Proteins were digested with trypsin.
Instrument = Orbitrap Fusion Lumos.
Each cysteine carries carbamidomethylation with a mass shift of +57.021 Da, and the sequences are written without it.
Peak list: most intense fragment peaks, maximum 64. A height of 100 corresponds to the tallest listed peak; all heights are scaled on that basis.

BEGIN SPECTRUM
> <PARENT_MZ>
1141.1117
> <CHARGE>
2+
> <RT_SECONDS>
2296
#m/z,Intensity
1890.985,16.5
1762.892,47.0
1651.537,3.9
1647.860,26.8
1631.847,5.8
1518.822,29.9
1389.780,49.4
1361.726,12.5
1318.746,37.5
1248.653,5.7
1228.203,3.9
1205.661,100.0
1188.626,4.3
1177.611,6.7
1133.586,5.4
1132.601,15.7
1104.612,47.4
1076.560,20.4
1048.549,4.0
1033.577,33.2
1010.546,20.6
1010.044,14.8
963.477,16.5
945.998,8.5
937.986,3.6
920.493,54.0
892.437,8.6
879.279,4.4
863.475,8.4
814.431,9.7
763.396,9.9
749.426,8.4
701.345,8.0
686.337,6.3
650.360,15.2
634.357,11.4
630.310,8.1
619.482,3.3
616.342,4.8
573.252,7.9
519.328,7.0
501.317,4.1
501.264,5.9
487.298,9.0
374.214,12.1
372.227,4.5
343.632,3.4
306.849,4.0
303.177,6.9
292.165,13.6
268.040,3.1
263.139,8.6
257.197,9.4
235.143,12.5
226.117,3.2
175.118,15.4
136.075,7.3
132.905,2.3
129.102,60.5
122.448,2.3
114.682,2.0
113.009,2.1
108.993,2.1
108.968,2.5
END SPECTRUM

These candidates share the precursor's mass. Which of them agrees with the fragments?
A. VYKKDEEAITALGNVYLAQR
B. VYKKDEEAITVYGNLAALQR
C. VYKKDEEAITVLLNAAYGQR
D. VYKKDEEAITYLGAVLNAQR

It is A, VYKKDEEAITALGNVYLAQR.

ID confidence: confident
Labelled peaks: 175.118 -> y1 | 303.177 -> y2 | 374.214 -> y3 | 487.298 -> y4 | 650.360 -> y5 | 749.426 -> y6 | 863.475 -> y7 | 920.493 -> y8 | 1033.577 -> y9 | 1104.612 -> y10 | 1205.661 -> y11 | 1318.746 -> y12 | 1389.780 -> y13 | 1518.822 -> y14 | 1647.860 -> y15 | 1762.892 -> y16 | 1890.985 -> y17 | 945.998 -> y17^2+ | 1010.044 -> y18^2+ | 263.139 -> b2 | 519.328 -> b4 | 634.357 -> b5 | 763.396 -> b6 | 892.437 -> b7 | 963.477 -> b8 | 1076.560 -> b9 | 1177.611 -> b10 | 1248.653 -> b11 | 1361.726 -> b12 | 1631.847 -> b15 | 1188.626 -> y11-NH3 | 501.317 -> b4-H2O | 616.342 -> b5-H2O | 235.143 -> a2 | 1132.601 -> precursor-NH3^2+ | 257.197 -> KK internal | 292.165 -> YK internal | 501.264 -> KKDE internal | 136.075 -> immonium Y | 1010.546 -> y18^2+ M+1